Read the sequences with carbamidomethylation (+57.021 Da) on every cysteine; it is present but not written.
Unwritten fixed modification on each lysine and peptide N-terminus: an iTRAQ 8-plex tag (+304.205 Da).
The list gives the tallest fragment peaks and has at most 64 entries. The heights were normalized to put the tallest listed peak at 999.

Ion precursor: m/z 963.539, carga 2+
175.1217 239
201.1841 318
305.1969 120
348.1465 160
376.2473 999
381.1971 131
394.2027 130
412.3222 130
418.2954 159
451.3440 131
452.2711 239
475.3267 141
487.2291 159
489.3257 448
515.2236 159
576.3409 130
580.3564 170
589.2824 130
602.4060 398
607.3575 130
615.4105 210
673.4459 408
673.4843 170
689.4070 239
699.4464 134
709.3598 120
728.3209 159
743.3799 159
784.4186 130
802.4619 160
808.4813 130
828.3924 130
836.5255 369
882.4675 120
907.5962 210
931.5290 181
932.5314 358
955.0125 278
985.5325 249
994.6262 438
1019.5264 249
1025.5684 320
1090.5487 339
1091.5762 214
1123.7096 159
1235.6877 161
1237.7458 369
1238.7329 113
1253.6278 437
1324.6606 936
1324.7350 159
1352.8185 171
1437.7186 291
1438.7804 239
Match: ALLAYAFALVGNQDR - almost certain
Modified residues: only the fixed ones | Elemental formula: C81[13C]7H140N23[15N]O24 | Explained intensity: 43% | Backbone bonds with an ion: 8 of 14 | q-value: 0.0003 | Protein: Alpha-2-macroglobulin (A2M, A0ABI7YCN6) | Species: Felis catus | Observed mass: 1925.063 Da
Fragment ions: 175.1217 (y1), 1019.5264 (y9), 1090.5487 (y10), 1253.6278 (y11), 1324.6606 (y12), 1437.7186 (y13), 376.2473 (b1), 489.3257 (b2), 602.4060 (b3), 673.4459 (b4), 836.5255 (b5), 1238.7329 (b9), 515.2236 (y4-NH3), 955.0125 (precursor-NH3++)

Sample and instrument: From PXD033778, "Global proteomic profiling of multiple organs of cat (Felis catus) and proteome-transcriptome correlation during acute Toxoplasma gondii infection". Species sampled: Felis catus. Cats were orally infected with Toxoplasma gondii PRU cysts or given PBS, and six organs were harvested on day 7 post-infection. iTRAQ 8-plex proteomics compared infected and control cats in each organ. Sample conditions: time: 7 days post-infection. enzyme=trypsin. Spectra were acquired on TripleTOF 5600.